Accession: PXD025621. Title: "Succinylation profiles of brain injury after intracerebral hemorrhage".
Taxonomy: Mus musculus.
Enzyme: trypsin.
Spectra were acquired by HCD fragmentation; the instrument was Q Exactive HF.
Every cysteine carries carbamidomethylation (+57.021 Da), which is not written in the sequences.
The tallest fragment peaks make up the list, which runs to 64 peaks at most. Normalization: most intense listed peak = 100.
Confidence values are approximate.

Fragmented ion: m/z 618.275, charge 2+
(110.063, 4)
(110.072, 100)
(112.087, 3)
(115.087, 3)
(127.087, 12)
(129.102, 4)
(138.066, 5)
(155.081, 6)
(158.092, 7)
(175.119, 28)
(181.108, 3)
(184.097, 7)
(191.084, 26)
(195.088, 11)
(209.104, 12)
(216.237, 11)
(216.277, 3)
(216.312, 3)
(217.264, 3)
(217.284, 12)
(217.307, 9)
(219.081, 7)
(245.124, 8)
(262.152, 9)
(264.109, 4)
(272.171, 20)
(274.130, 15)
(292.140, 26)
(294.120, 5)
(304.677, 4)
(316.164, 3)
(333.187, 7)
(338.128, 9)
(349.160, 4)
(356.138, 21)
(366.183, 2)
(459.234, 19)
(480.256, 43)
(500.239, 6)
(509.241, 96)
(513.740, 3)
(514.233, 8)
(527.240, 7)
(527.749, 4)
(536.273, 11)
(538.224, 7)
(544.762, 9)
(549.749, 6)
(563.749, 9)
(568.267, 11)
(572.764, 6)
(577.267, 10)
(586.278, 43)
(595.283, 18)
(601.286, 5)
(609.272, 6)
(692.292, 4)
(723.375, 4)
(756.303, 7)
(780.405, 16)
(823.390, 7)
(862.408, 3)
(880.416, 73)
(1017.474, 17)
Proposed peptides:
- M[Oxidation]AHGK[Succinyl]DFASR: 90%
Modifications: oxidation on M1 and succinylation on K5 | Elemental formula: C51H78N16O18S | Calculated mass: 1234.5401 Da | Explained intensity: 73% | Bond coverage: 9 of 9 | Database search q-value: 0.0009 | Species: Mus musculus | Peptide ends: one end was not made by the enzyme
Ion assignments: y1 175.119 | y2 262.152 | y3 333.187 | y4 480.256 | y5 595.283 | y6 823.390 | y7 880.416 | y8 1017.474 | y8 2+ 509.241 | y9 2+ 544.762 | b2 219.081 | b3 356.138 | b6 756.303 | y1-NH3 158.092 | y2-NH3 245.124 | y3-NH3 316.164 | y5-H2O 577.267 | y7-H2O 862.408 | y8-H2O 2+ 500.239 | b2-CH4SO 155.081 | b3-CH4SO 292.140 | b3-H2O 338.128 | b4-CH4SO 349.160 | a2 191.084 | prec-CH4SO 2+ 586.278 | prec-H2O 2+ 609.272 | int. AH-CO 181.108 | int. HG 195.088 | int. AH 209.104 | int. HGK[Succinyl]D 538.224 | H immonium 110.072 | R-NH3 immonium 112.087